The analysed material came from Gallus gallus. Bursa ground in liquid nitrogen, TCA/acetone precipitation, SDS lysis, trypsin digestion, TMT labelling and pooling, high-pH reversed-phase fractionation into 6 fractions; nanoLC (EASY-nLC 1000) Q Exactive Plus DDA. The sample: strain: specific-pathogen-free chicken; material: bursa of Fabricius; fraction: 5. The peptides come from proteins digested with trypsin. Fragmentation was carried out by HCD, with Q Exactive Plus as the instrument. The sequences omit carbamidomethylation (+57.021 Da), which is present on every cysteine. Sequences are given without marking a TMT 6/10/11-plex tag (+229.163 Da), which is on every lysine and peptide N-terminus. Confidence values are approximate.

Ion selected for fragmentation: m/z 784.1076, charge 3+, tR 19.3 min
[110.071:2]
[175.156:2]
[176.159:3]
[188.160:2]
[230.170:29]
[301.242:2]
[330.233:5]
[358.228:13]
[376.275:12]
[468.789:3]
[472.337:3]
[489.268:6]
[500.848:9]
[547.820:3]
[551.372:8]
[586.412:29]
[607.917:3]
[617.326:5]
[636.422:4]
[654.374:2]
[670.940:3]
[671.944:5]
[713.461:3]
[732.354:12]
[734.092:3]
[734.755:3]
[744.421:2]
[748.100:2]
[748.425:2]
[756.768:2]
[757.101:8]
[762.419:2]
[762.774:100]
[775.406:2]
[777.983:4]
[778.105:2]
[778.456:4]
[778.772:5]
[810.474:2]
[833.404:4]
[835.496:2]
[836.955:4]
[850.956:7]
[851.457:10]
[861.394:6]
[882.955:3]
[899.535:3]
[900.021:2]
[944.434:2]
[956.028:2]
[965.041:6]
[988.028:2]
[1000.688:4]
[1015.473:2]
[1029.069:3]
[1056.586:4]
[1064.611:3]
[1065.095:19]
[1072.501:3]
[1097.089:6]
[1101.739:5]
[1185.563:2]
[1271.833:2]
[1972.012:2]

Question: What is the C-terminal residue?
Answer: K, lysine.

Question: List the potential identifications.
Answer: QMQDEM[Oxidation]AGITGKPLK
Match probability: 99%

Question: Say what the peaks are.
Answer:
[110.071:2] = none
[175.156:2] = none
[176.159:3] = none
[188.160:2] = none
[230.170:29] = cleaved tag
[301.242:2] = none
[330.233:5] = a1
[358.228:13] = b1
[376.275:12] = y1
[468.789:3] = none
[472.337:3] = y4++
[489.268:6] = b2
[500.848:9] = y5++
[547.820:3] = none
[551.372:8] = y6++
[586.412:29] = y3
[607.917:3] = y7++
[617.326:5] = b3
[636.422:4] = y8++
[654.374:2] = none
[670.940:3] = none
[671.944:5] = y9++
[713.461:3] = none
[732.354:12] = b4
[734.092:3] = none
[734.755:3] = none
[744.421:2] = none
[748.100:2] = none
[748.425:2] = none
[756.768:2] = none
[757.101:8] = none
[762.419:2] = none
[762.774:100] = precursor-CH4SO+++
[775.406:2] = none
[777.983:4] = none
[778.105:2] = precursor-H2O+++
[778.456:4] = none
[778.772:5] = none
[810.474:2] = none
[833.404:4] = a5
[835.496:2] = none
[836.955:4] = none
[850.956:7] = none
[851.457:10] = none
[861.394:6] = b5
[882.955:3] = b12++
[899.535:3] = none
[900.021:2] = none
[944.434:2] = b6-CH4SO
[956.028:2] = none
[965.041:6] = none
[988.028:2] = b14++
[1000.688:4] = y5
[1015.473:2] = b7-CH4SO
[1029.069:3] = none
[1056.586:4] = none
[1064.611:3] = none
[1065.095:19] = none
[1072.501:3] = none
[1097.089:6] = none
[1101.739:5] = y6
[1185.563:2] = none
[1271.833:2] = y8
[1972.012:2] = none